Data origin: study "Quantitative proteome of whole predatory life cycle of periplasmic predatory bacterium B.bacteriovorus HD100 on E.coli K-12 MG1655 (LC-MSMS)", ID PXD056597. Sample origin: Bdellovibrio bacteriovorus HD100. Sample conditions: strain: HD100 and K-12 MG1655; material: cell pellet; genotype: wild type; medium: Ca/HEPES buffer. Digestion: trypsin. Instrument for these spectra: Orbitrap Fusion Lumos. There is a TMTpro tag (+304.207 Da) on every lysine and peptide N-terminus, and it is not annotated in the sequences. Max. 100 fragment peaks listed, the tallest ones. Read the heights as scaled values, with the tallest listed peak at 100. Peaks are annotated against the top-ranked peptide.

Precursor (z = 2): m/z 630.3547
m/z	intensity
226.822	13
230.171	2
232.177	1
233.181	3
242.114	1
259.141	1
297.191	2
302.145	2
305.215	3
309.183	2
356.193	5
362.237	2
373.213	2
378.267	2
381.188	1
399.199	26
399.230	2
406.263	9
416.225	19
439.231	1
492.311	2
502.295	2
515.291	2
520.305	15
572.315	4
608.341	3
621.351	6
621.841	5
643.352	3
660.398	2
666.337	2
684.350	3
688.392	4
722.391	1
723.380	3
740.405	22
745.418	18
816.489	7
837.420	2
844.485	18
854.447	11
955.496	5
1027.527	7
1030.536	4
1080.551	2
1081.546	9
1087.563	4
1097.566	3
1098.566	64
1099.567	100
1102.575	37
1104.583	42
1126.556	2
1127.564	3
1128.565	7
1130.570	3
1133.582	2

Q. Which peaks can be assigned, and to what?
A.
y4+: 416.225
y5+: 515.291
y6+: 572.315
y7+: 643.352
y8+: 740.405
y9+: 854.447
b1+: 406.263
b2+: 520.305
b4+: 688.392
b5+: 745.418
b6+: 844.485
y3-NH3+: 302.145
y4-NH3+: 399.199
y8-H2O+: 722.391
y8-NH3+: 723.380
y9-NH3+: 837.420
b2-H2O+: 502.295
a1+: 378.267
a2+: 492.311
a4+: 660.398
a6+: 816.489
prec-H2O++: 621.351
prec-NH3++: 621.841
PGS internal: 242.114
tag ion: 305.215

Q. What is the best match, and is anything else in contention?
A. TNPAGVPGSR
How sure: very high, 99%
Competing matches: none

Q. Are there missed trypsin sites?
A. The peptide contains none.

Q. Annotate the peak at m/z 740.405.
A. m/z: 740.405 | Ion: y8+ | Description: the last 8 residues (PAGVPGSR), charge 1+

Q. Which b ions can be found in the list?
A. b1, b2, b4, b5 and b6.

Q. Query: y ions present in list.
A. y4, y5, y6, y7, y8 and y9.